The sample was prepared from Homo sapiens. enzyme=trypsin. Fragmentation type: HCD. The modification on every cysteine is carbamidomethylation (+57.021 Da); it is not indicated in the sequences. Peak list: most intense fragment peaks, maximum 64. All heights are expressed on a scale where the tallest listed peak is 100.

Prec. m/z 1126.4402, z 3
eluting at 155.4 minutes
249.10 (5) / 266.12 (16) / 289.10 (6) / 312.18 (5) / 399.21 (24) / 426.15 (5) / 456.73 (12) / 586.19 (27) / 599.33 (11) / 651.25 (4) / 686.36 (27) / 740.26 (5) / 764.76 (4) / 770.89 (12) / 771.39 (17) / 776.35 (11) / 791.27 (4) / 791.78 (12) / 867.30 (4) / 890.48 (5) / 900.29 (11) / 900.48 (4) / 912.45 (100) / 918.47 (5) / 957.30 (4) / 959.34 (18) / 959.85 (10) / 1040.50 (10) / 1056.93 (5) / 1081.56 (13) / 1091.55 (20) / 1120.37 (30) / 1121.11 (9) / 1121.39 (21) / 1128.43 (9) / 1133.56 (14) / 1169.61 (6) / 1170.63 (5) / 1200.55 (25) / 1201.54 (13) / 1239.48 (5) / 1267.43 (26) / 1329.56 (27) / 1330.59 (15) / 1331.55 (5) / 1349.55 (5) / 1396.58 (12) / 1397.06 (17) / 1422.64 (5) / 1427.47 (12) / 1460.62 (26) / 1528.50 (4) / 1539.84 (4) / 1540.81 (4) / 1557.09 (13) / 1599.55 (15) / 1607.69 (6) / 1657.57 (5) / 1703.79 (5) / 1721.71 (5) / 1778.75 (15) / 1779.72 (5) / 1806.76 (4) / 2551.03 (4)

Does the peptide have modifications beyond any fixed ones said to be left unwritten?
No, there is none to report.

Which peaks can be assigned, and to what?
y8 (912.45), b9 (1120.37), y6 (686.36), y11 (1329.56), b4 (586.19), y12 (1460.62), b10 (1267.43), y10 (1200.55), y3 (399.21), b16++ (959.34), b2 (266.12), b13 (1599.55), y15 (1778.75), y24++ (1396.58), b13-NH3++ (791.78), b11 (1427.47), y8++ (456.73), b7 (900.29), y5 (599.33), y9 (1040.50), int(QC) (289.10), y13 (1607.69), b2-NH3 (249.10), y14 (1721.71), y2 (312.18), b3 (426.15), b6 (740.26), b8 (957.30), b12 (1528.50), b12++ (764.76), b13-H2O++ (791.27)

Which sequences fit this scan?
1. HQCCPGCGYFCTAGNFMECQPESSISHR (0.99)

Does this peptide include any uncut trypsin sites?
No.

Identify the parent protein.
Histone-lysine N-methyltransferase EHMT1 (EHMT1, Q9H9B1), residues 585 to 612.